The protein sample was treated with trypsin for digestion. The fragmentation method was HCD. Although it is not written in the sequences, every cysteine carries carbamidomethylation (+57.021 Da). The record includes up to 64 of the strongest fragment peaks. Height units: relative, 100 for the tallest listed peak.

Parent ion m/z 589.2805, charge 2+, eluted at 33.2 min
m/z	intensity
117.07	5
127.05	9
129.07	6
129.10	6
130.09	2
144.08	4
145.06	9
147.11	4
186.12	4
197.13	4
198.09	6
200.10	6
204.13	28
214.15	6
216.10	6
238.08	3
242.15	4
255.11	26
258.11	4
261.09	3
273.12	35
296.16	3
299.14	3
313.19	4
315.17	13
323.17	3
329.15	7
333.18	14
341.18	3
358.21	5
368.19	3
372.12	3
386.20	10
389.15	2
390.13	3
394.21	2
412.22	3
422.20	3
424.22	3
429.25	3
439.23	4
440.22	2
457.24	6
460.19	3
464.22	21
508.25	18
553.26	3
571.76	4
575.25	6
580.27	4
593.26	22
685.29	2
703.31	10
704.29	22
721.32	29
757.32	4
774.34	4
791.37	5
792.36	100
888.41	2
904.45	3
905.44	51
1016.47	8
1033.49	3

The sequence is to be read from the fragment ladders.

The precursor has m/z 589.2805 and charge 2+, which gives a neutral mass of 1176.546 Da.

y series read C-terminus first; origin at water plus a proton (19.018):
y1 147.11: +128.09 = K
y2 204.13: +57.02 = G
y3 333.18: +129.05 = maybe E
y4 464.22: +131.04 = M
y5 593.26: +129.04 = E
y6 721.32: +128.06 = Q
y7 792.36: +71.04 = A
y8 905.44: +113.08 = L/I
y9 1033.49: +128.05 = Q
What is left from the last y ion to MH+: 144.06 = a gap, perhaps G + S

With a proton (1.007) as the starting point, the b ladder from the N-terminus reads:
b2 145.06: +144.05 = a gap, perhaps G + S
b3 273.12: +128.06 = Q
b4 386.20: +113.08 = L/I
b5 457.24: +71.04 = A

That gives <144.05>QLAQEM<129.05>GK; these steps do not settle the rest. Any L could be I.

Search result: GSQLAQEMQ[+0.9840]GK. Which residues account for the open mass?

144.05 = GS (calculated 144.053)
129.05 = Q[+0.9840] (calculated 129.043)
Total: 1176.544 Da calculated, 1176.546 Da from the precursor.

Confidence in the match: 0.99
Interpreted peaks: {"117.07": "a2", "127.05": "b2-H2O", "129.10": "y1-H2O", "130.09": "y1-NH3", "145.06": "b2", "147.11": "y1", "186.12": "y2-H2O", "198.09": "SQ-H2O internal", "200.10": "AQ internal", "204.13": "y2", "214.15": "QL-CO internal", "216.10": "SQ internal", "242.15": "QL internal", "255.11": "b3-H2O", "258.11": "QE internal", "261.09": "EM internal", "273.12": "b3", "313.19": "QLA internal", "315.17": "y3-H2O", "329.15": "AQE internal", "333.18": "y3", "358.21": "a4", "368.19": "b4-H2O", "372.12": "EMQ[+0.9840]-H2O internal", "386.20": "b4", "389.15": "QEM internal", "390.13": "EMQ[+0.9840] internal", "429.25": "a5", "439.23": "b5-H2O", "440.22": "b5-NH3", "457.24": "b5", "460.19": "AQEM internal", "464.22": "y4", "508.25": "y9-H2O++", "575.25": "y5-H2O", "580.27": "p-H2O++", "593.26": "y5", "703.31": "y6-H2O", "704.29": "y6-NH3", "721.32": "y6", "792.36": "y7", "888.41": "y8-NH3", "905.44": "y8", "1016.47": "y9-NH3", "1033.49": "y9"}